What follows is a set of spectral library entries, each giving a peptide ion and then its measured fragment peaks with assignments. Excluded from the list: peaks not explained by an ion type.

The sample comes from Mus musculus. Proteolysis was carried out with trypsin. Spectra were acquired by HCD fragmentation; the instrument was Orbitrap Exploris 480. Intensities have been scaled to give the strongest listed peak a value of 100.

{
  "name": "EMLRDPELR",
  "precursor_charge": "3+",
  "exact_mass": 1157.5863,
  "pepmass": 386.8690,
  "ms2": {"112.087": [11, "R-17 immonium"],"158.092": [19, "y1-17"],"175.119": [100, "y1"],"257.654": [11, "y4(2+)"],"288.203": [51, "y2"],"384.215": [12, "y6-18(2+)"],"393.217": [27, "y6(2+)"],"399.229": [18, "y3-18"],"417.244": [20, "y3"],"440.755": [15, "y7-18(2+)"],"449.757": [38, "y7(2+)"],"512.262": [36, "b4-18"],"514.290": [65, "y4"],"611.318": [12, "y5-18"],"627.290": [32, "b5-18"]}
}
Match probability: 99%